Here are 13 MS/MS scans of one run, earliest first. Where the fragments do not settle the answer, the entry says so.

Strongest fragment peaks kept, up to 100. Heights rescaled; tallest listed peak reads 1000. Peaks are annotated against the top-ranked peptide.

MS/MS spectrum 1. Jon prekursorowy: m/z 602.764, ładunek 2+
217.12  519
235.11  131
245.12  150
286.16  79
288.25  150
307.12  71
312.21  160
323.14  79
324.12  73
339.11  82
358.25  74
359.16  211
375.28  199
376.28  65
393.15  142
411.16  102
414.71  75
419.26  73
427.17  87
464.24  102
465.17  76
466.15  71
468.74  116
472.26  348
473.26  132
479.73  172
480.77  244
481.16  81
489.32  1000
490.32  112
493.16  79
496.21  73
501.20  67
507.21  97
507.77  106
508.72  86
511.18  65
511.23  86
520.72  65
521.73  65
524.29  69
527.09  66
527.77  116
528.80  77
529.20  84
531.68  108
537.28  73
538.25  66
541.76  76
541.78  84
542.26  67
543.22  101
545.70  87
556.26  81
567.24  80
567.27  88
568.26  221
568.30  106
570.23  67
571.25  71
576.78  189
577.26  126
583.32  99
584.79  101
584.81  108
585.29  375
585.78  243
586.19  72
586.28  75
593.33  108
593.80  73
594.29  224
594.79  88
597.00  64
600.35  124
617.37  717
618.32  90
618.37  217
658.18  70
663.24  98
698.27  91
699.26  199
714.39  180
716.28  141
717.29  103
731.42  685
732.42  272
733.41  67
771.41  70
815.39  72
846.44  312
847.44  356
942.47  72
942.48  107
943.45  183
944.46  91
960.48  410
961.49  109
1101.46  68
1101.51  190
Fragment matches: 288.25: y2+ +LR; 375.28: y3+ +S; 489.32: y4+ +N; 617.37: y5+ +Q; 731.42: y6+ +N; 846.44: y7+ +D; 960.48: y8+ +N; 480.77: y8++; 245.12: b2+ +DE; 359.16: b3+ +N; 716.28: b6+ +DNQ; 358.25: y3-NH3+; 600.35: y5-NH3+; 714.39: y6-NH3+; 942.48: y8-H2O+; 943.45: y8-NH3+; 570.23: b5-H2O+; 571.25: b5-NH3+; 698.27: b6-H2O+; 699.26: b6-NH3+; 217.12: a2+; 593.80: parent-H2O++; 376.28: y3+ isotope; 490.32: y4+ isotope; 618.32: y5+ isotope; 732.42: y6+ isotope; 944.46: y8-NH3+ isotope; 961.49: y8+ isotope
Suggested sequence: DENDNQNSLR
ID confidence: firm
Mods: none
Backbone bonds with an ion: 7 of 9

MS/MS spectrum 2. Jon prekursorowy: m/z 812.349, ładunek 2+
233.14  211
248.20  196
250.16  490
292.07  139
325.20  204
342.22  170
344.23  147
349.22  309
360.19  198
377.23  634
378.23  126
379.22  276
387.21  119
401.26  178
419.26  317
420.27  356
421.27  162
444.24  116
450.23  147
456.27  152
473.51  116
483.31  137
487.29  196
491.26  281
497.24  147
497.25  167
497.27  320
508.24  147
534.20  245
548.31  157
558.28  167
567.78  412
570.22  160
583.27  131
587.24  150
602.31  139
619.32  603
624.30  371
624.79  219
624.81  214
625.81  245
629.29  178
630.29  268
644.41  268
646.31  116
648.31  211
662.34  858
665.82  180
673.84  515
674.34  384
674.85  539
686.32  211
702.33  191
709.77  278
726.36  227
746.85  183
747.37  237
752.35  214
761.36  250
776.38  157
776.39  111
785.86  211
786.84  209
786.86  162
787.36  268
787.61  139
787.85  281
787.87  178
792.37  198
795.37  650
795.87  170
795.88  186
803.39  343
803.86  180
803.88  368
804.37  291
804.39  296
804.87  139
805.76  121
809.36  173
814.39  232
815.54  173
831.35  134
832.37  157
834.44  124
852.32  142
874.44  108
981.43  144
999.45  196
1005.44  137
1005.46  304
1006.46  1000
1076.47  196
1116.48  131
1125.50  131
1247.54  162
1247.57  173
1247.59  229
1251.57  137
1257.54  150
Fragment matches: 248.20: y2+ +TK; 419.26: y4+ +GN; 548.31: y5+ +E; 662.34: y6+ +N; 776.38: y7+ +N; 1005.46: y9+ +NN[Deamidated]; 1247.59: y11+ +NQ; 624.30: y11++; 673.84: y12++ +V; 377.23: b3+ +NYV; 491.26: b4+ +N; 619.32: b5+ +Q; 1076.47: b9+; 344.23: y3-H2O+; 401.26: y4-H2O+; 1116.48: y10-NH3+; 360.19: b3-NH3+; 602.31: b5-NH3+; 831.35: b7-NH3+; 250.16: a2+; 349.22: a3+; 803.39: parent-H2O++; 378.23: b3+ isotope
Suggested sequence: NYVNQNN[Deamidated]NNEGNTK
ID confidence: fair
Also possible: NYVNQN[Deamidated]NNNEGNTK, speculative
The site of the modification is ambiguous.

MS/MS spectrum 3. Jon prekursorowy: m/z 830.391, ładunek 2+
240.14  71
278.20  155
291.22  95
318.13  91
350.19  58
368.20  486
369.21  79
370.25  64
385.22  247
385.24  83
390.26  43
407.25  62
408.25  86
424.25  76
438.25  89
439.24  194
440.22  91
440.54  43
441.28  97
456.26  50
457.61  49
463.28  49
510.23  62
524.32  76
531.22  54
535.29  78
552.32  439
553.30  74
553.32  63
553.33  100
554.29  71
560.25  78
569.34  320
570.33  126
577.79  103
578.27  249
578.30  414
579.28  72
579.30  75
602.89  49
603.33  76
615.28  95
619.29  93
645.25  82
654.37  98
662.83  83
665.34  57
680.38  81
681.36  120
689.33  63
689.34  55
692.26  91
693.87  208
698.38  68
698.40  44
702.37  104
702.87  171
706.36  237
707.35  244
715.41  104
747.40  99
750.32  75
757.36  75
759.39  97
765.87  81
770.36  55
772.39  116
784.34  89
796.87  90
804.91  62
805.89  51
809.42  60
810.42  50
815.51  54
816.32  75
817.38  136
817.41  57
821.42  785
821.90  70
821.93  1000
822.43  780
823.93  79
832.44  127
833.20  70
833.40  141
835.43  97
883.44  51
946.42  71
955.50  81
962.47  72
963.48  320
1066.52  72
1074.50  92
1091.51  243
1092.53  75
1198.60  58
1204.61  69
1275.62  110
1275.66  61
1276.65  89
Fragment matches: 278.20: y2+ +MK; 463.28: y5+ +GGA; 578.30: y6+ +N[Deamidated]; 706.36: y7+ +Q; 962.47: y9+ +QQ; 1091.51: y10+ +E; 1204.61: y11+ +L; 602.89: y11++; 1275.62: y12+ +A; 702.37: y13++ +Q; 385.22: b3+ +QQQ; 456.26: b4+ +A; 569.34: b5+ +L; 698.38: b6+ +E; 560.25: y6-H2O+; 689.33: y7-NH3+; 817.38: y8-NH3+; 1074.50: y10-NH3+; 240.14: b2-NH3+; 368.20: b3-NH3+; 438.25: b4-H2O+; 439.24: b4-NH3+; 552.32: b5-NH3+; 680.38: b6-H2O+; 681.36: b6-NH3+; 809.42: b7-NH3+; 821.42: parent-H2O++; 369.21: b3-NH3+ isotope; 553.30: b5-NH3+ isotope; 570.33: b5+ isotope; 579.28: y6+ isotope; 1092.53: y10+ isotope
Suggested sequence: QQQALEQQQN[Deamidated]GGAMK
ID confidence: good
Mods: deamidation on N10
Backbone bonds with an ion: 9 of 14

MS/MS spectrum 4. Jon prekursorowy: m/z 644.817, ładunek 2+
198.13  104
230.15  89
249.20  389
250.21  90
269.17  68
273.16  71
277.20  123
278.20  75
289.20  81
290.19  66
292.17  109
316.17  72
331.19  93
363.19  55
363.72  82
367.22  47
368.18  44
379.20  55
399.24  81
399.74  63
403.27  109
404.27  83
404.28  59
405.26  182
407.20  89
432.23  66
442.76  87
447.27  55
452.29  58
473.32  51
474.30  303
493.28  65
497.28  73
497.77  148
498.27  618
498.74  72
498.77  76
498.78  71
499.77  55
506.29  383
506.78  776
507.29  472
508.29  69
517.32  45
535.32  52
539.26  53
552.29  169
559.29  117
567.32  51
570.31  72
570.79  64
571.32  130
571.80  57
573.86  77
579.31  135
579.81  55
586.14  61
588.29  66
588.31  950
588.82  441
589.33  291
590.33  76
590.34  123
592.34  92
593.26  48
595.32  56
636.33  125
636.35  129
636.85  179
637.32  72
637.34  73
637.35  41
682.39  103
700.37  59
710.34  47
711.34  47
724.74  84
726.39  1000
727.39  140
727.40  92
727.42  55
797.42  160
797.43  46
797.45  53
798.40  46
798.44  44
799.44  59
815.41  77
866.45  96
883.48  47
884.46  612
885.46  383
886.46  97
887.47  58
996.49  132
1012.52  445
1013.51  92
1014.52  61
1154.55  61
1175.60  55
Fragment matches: 290.19: y2+ +N[Deamidated]R; 403.27: y3+ +I; 474.30: y4+ +A; 589.33: y5+ +D; 726.39: y6+ +H; 363.72: y6++; 884.46: y8+ +SA; 442.76: y8++; 1012.52: y9+ +Q; 506.78: y9++; 1175.60: y10+ +Y; 588.31: y10++; 277.20: b2+ +IY; 405.26: b3+ +Q; 700.37: b6+ +SAH; 815.41: b7+ +D; 886.46: b8+ +A; 273.16: y2-NH3+; 571.32: y5-H2O+; 866.45: y8-H2O+; 497.77: y9-H2O++; 579.31: y10-H2O++; 682.39: b6-H2O+; 249.20: a2+; 535.32: a5+; 399.24: y7++ or b7-H2O++; 797.42: y7+ or b7-H2O+; 590.33: y5+ isotope; 727.39: y6+ isotope; 885.46: y8+ isotope; 887.47: b8+ isotope; 1013.51: y9+ isotope
Suggested sequence: IYQSAHDAIN[Deamidated]R
ID confidence: good
Mods: deamidation on N10
Backbone bonds with an ion: 8 of 10

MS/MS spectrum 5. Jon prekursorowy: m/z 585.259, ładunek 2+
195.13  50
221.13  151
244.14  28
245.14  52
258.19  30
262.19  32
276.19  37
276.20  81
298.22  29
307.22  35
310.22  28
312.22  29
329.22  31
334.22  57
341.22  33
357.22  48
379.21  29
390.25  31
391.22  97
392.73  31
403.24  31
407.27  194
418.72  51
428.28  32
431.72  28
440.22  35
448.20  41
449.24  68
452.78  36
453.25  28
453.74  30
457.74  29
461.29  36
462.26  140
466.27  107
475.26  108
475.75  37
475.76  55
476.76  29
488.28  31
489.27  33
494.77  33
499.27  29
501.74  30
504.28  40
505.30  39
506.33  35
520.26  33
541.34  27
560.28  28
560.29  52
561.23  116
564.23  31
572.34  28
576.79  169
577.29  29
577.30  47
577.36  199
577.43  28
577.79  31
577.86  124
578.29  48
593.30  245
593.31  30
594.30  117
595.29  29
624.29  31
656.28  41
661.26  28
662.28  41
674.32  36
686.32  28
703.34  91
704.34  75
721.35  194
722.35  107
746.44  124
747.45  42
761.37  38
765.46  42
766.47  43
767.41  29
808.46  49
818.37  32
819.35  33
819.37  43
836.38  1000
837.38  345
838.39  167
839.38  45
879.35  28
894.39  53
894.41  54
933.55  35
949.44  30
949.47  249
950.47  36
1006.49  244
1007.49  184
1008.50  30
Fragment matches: 276.20: y2+ +EK; 391.22: y3+ +D; 462.26: y4+ +A; 593.30: y5+ +M; 721.35: y6+ +Q; 836.38: y7+ +N[Deamidated]; 949.47: y8+ +L; 475.26: y8++; 1006.49: y9+ +G; 221.13: b2+ +YG; 334.22: b3+ +L; 449.24: b4+ +N[Deamidated]; 577.36: b5+ +Q; 894.41: b8+ +MAD; 258.19: y2-H2O+; 703.34: y6-H2O+; 818.37: y7-H2O+; 819.37: y7-NH3+; 466.27: y8-H2O++; 560.29: b5-NH3+; 761.37: b7-H2O+; 722.35: y6+ isotope; 837.38: y7+ isotope; 950.47: y8+ isotope; 1007.49: y9+ isotope
Suggested sequence: YGLN[Deamidated]QMADEK
ID confidence: good
Mods: deamidation on N4
Backbone bonds with an ion: 8 of 9

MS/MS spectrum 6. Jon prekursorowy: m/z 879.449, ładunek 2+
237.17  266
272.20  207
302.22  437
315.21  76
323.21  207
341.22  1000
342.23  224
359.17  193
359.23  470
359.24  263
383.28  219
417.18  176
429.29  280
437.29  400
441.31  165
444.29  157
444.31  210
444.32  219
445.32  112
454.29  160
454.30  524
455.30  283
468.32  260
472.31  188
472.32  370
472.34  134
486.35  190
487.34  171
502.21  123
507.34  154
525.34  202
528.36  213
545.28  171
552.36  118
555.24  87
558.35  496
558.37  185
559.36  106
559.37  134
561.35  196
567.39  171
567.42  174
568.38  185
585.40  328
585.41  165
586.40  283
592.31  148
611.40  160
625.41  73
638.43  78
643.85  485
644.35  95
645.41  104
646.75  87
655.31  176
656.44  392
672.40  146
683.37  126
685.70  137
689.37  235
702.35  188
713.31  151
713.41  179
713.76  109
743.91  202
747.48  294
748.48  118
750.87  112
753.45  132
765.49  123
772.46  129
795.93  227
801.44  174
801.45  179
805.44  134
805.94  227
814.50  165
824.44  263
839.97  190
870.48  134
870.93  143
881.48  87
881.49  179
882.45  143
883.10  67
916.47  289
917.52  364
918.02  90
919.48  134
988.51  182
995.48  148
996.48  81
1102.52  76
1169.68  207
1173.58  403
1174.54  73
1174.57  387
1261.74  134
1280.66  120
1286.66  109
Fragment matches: 558.35: y4+; 672.40: y5+ +N; 801.45: y6+ +E; 916.47: y7+ +D; 1102.52: y9+ +DA; 1173.58: y10+ +A; 1286.66: y11+ +I; 643.85: y11++; 743.91: y13++ +SI; 272.20: b3+ +AVT; 359.23: b4+ +S; 472.32: b5+ +I; 585.40: b6+ +I; 656.44: b7+ +A; 315.21: y2-H2O+; 341.22: b4-H2O+; 454.30: b5-H2O+; 567.42: b6-H2O+; 638.43: b7-H2O+; 753.45: b8-H2O+; 824.44: b9-H2O+; 1280.66: b13-NH3+; 444.29: a5+ or y3-NH3+; 870.48: parent-H2O++; 1174.54: y10+ isotope
Suggested sequence: AVTSIIADADENPQK[Carboxymethyl]K
ID confidence: fair

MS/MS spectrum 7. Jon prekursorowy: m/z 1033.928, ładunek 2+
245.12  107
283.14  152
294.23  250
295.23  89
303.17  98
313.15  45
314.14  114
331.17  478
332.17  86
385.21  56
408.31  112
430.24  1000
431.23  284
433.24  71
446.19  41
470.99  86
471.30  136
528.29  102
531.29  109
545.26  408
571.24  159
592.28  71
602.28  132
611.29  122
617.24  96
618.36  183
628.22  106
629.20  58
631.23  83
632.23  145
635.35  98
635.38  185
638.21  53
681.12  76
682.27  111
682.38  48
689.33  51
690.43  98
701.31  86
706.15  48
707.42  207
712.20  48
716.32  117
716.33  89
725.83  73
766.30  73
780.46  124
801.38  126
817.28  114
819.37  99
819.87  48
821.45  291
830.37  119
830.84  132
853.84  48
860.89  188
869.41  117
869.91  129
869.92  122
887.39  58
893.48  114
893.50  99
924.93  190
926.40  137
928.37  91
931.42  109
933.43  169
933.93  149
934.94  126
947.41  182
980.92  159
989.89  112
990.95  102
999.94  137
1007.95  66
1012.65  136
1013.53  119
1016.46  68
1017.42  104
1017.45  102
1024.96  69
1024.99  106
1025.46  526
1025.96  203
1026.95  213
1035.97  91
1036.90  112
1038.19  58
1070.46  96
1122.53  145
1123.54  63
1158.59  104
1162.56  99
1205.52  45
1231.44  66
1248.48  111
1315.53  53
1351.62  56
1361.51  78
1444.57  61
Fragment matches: 294.23: y2+ +FK; 635.38: y5+ +NNI; 821.45: y7+ +DA; 1122.53: y10+ +DDA; 1351.62: y12+ +ND; 819.37: y15++ +N[Deamidated]GN; 933.43: y17++ +EV; 331.17: b3+ +SNE; 430.24: b4+ +V; 545.26: b5+ +N[Deamidated]; 602.28: b6+ +G; 716.32: b7+ +N; 830.37: b8+ +N; 1361.51: b13+; 618.36: y5-NH3+; 689.33: y6-NH3+; 313.15: b3-H2O+; 314.14: b3-NH3+; 528.29: b5-NH3+; 928.37: b9-NH3+; 303.17: a3+; 1024.99: parent-H2O++; 431.23: b4+ isotope; 1123.54: y10+ isotope
Suggested sequence: SNEVN[Deamidated]GNNDDDADANNIFK
ID confidence: good
Mods: deamidation on N5
Backbone bonds with an ion: 12 of 18

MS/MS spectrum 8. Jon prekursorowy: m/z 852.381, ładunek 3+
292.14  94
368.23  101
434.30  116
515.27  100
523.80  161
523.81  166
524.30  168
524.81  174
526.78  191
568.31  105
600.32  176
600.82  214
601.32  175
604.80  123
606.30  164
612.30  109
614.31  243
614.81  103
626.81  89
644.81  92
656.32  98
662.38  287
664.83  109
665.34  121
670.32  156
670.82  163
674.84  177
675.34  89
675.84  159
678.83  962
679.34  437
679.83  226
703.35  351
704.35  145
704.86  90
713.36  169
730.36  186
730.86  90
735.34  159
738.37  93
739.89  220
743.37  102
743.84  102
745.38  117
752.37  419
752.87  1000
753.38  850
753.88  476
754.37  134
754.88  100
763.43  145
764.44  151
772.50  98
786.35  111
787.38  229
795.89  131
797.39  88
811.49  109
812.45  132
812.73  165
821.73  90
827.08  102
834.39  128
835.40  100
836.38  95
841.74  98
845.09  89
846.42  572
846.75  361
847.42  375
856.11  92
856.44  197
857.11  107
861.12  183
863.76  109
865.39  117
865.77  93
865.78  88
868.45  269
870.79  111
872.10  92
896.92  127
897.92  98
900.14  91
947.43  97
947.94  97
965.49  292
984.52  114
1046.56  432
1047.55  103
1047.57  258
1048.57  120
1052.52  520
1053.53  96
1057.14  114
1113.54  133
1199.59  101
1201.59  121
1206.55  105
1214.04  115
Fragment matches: 434.30: y4+; 662.38: y6+ +NN; 763.43: y7+ +T; 965.49: y9+ +DS; 1052.52: y10+ +S; 1199.59: y11+ +F; 600.32: y11++; 664.83: y12++ +E; 868.45: b8+; 1113.54: b10+ +MN; 614.31: b11++ +N; 678.83: b12++ +E; 752.37: b13++ +F; 795.89: b14++ +S; 896.92: b16++ +DS; 947.43: b17++ or y9-H2O+; 846.42: parent-H2O+++; 1053.53: y10+ isotope
Suggested sequence: SSLTHNDLMNNEFSDSTNNSSLK
ID confidence: good
Mods: none
Backbone bonds with an ion: 9 of 22

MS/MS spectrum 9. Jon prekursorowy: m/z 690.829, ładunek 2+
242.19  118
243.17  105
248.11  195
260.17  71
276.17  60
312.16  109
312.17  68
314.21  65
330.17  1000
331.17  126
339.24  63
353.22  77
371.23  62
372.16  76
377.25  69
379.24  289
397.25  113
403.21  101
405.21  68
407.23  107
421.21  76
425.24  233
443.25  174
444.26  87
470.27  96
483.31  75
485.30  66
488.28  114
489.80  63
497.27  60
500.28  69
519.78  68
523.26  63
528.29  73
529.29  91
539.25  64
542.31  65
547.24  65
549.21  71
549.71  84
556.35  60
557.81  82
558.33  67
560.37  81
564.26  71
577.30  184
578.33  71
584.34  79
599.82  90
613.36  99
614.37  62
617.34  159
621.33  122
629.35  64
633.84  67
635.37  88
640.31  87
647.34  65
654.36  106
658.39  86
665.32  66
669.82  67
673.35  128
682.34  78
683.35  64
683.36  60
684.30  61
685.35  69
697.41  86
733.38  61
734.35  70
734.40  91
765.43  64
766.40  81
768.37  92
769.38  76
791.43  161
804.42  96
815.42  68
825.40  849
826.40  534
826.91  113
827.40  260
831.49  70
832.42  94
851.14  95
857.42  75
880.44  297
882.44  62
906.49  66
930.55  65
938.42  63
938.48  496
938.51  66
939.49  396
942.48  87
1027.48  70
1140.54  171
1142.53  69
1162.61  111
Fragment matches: 377.25: y3+ +KTE; 768.37: y6+ +DEF; 825.40: y7+ +G; 938.48: y8+ +L; 330.17: b3+ +EAE; 443.25: b4+ +I; 556.35: b5+ +L; 613.36: b6+ +G; 857.42: b8+ +DE; 635.37: y5-H2O+; 1162.61: y10-H2O+; 312.16: b3-H2O+; 425.24: b4-H2O+; 528.29: a5+; 617.34: b11++ or y11-H2O++; 826.40: y7+ isotope
Suggested sequence: EAEILGDEFKTE
ID confidence: firm
Mods: none
Backbone bonds with an ion: 6 of 11

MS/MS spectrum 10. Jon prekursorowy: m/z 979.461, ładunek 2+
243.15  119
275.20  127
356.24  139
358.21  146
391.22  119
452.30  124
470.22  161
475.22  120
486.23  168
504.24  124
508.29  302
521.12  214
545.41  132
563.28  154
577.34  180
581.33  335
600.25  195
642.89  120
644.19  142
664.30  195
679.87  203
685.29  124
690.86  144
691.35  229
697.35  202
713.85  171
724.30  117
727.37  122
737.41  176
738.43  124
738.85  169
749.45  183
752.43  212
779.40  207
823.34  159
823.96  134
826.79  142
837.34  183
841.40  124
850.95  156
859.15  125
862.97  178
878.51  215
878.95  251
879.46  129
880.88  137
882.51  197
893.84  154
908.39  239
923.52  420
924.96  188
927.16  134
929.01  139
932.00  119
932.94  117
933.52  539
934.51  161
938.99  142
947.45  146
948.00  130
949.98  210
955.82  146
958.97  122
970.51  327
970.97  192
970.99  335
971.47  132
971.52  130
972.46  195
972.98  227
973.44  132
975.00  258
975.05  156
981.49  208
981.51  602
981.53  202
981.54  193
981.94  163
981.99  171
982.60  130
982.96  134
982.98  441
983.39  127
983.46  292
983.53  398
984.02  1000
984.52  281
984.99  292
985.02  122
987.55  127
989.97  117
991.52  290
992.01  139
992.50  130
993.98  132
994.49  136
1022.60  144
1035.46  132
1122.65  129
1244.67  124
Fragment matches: 452.30: y4+; 581.33: y5+ +E; 737.41: y7+ +GV; 923.52: y8+ +K[Carboxymethyl]; 1022.60: y9+ +V; 504.24: b6+; 837.34: b9+ +MSD; 1035.46: b11+ +VV; 486.23: b6-H2O+; 970.51: parent-H2O++
Suggested sequence: SNGSGTMSDVVK[Carboxymethyl]GVEYAAK
ID confidence: tentative

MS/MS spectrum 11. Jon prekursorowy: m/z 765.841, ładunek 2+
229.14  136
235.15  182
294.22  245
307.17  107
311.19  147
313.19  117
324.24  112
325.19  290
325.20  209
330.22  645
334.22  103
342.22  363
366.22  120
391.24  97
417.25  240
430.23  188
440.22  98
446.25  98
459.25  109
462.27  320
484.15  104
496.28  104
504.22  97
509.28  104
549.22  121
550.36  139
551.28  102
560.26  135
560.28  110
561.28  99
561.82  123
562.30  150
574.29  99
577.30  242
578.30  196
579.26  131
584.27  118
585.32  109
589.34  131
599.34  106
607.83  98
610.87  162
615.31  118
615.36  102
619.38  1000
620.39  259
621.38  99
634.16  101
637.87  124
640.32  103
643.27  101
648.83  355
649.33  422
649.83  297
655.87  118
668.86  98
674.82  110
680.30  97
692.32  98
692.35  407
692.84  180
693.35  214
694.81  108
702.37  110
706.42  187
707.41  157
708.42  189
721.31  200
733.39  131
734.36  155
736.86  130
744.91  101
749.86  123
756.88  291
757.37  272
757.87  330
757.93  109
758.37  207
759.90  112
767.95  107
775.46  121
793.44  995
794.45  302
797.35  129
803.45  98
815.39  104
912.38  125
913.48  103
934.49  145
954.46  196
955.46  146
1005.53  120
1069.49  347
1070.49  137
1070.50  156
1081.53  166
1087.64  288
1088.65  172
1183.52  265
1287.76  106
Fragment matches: 294.22: y2+ +FK; 619.38: y5+ +PLD; 706.42: y6+ +S; 793.44: y7+ +S; 1183.52: y10+ +N[Deamidated]DC[Carbamidomethyl]; 648.83: y11++ +L; 692.35: y12++ +S; 235.15: b2+ +FS; 912.38: b8+; 391.24: y3-H2O+; 330.22: b3-H2O+; 446.25: b4-NH3+; 560.26: b5-H2O+; 721.31: b6-NH3+; 550.36: a5+; 756.88: parent-H2O++; 620.39: y5+ isotope; 794.45: y7+ isotope
Suggested sequence: FSLN[Deamidated]DC[Carbamidomethyl]SSPLDFK
ID confidence: tentative

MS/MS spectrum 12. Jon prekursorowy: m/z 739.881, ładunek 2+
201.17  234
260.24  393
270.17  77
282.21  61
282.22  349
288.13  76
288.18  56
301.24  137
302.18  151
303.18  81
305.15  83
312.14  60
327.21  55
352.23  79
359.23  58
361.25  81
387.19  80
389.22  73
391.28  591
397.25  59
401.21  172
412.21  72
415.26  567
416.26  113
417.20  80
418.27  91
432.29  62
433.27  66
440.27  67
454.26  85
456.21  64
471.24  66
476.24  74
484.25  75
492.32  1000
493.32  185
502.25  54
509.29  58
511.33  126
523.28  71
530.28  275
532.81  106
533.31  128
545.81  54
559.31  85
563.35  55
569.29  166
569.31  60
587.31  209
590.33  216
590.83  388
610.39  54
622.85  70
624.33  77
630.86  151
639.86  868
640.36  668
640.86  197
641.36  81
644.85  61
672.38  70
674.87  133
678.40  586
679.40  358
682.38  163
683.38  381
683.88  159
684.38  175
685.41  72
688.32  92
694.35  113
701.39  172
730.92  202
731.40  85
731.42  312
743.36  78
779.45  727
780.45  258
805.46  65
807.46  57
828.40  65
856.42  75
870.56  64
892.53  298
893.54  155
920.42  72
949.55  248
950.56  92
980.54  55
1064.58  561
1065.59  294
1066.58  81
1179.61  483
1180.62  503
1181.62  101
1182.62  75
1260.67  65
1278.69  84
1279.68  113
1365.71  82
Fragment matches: 260.24: y2+ +LK; 391.28: y3+ +M; 492.32: y4+ +T; 678.40: y5+ +W; 779.45: y6+ +T; 892.53: y7+ +L; 949.55: y8+ +G; 1064.58: y9+ +N[Deamidated]; 532.81: y9++; 1179.61: y10+ +D; 590.33: y10++; 1278.69: y11+ +V; 639.86: y11++; 1365.71: y12+ +S; 201.17: b2+ +IS; 415.26: b4+ +VD; 530.28: b5+ +N[Deamidated]; 587.31: b6+ +G; 1260.67: y11-H2O+; 282.22: b3-H2O+; 397.25: b4-H2O+; 569.29: b6-H2O+; 682.38: b7-H2O+; 387.19: a4+; 502.25: a5+; 559.31: a6+; 672.38: a7+; 683.38: y12++ or b7-NH3+; 730.92: parent-H2O++; 416.26: b4+ isotope; 493.32: y4+ isotope; 780.45: y6+ isotope; 893.54: y7+ isotope; 950.56: y8+ isotope; 1065.59: y9+ isotope
Suggested sequence: ISVDN[Deamidated]GLTWTMLK
ID confidence: firm
Mods: deamidation on N5
Backbone bonds with an ion: 11 of 12

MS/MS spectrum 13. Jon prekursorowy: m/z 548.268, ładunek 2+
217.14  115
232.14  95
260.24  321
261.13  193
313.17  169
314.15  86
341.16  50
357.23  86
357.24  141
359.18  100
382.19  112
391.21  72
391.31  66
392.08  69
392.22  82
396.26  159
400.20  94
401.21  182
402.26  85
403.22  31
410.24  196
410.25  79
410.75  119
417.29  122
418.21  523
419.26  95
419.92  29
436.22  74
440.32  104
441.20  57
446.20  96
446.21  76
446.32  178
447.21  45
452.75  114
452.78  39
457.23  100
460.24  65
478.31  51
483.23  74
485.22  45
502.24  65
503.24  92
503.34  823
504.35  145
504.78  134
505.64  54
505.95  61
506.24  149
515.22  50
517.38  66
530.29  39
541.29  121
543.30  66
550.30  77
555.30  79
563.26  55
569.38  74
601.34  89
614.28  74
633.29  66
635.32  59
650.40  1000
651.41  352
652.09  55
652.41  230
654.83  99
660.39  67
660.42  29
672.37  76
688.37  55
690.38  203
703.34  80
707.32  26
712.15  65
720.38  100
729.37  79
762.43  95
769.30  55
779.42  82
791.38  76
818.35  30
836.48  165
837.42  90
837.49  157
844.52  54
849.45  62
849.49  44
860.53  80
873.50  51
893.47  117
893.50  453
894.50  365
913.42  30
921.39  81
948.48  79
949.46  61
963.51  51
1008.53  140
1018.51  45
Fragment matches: 260.24: y2+ +LK; 446.32: y3+ +W; 503.34: y4+ +G; 650.40: y5+ +F; 836.48: y6+ +W; 893.50: y7+ +G; 1008.53: y8+ +N[Deamidated]; 504.78: y8++; 446.20: b4+; 949.46: b8+; 818.35: b7-H2O+; 232.14: a3+; 447.21: y3+ isotope; 504.35: y4+ isotope; 651.41: y5+ isotope; 837.42: y6+ isotope
Suggested sequence: SN[Deamidated]GWFGWLK
ID confidence: fair

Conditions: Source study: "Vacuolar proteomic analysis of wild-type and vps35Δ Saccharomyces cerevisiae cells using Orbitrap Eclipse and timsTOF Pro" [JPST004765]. Source species: Saccharomyces cerevisiae. Label-free proteomics of vacuoles isolated from wild-type and vps35Δ (retromer-deficient) Saccharomyces cerevisiae BY4741 cells harvested at stationary phase. The aim is to identify retromer cargoes that accumulate on vacuoles when retromer fails and that promote vacuolar membrane curvature linked to lipid droplet degradation. Vacuoles isolated from stationary-phase yeast cells; label-free LC-MS/MS acquired on Orbitrap Eclipse and timsTOF Pro for cross-validation. Recorded for this sample: strain: BY4741; material: isolated vacuoles; genotype: vps35 deletion; time: stationary phase. The peptides come from proteins digested with trypsin. Fragments were measured at unit resolution, so match them within 0.5 m/z.